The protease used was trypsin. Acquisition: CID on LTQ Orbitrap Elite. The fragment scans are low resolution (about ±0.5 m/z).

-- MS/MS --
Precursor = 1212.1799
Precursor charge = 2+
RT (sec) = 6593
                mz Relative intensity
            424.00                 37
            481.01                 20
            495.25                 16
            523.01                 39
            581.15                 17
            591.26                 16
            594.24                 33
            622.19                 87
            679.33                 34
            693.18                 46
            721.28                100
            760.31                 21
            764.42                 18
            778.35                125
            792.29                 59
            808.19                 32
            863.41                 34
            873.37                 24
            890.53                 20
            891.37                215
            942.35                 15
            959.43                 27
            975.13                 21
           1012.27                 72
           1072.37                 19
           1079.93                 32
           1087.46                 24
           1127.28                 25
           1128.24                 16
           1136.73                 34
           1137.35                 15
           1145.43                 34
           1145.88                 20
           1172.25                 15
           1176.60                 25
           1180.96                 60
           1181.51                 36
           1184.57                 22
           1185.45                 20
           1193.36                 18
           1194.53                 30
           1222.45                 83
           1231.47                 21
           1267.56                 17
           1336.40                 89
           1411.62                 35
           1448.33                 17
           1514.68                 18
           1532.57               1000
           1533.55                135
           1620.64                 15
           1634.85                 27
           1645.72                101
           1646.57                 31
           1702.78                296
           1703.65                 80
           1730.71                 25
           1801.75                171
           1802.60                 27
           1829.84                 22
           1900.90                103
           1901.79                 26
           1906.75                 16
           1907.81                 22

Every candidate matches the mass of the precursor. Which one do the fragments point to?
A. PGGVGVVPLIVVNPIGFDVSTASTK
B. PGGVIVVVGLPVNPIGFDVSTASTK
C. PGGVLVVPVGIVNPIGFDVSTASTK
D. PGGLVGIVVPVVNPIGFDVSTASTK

It's B: PGGVIVVVGLPVNPIGFDVSTASTK.

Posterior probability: 99%
Fragment annotation:
424.00 b5
523.01 b6
622.19 b7
693.18 y7
721.28 b8
760.31 b9-H2O
778.35 b9
808.19 y8
863.41 a10
873.37 b10-H2O
891.37 b10
1012.27 y10
1087.46 b12
1184.57 b13-NH3
1185.45 b13-NH3 iso1
1222.45 y12
1336.40 y13
1411.62 b15
1532.57 y15
1533.55 y15 iso1
1645.72 y16
1646.57 y16 iso1
1702.78 y17
1703.65 y17 iso1
1730.71 b18
1801.75 y18
1802.60 y18 iso1
1829.84 b19
1900.90 y19
1901.79 y19 iso1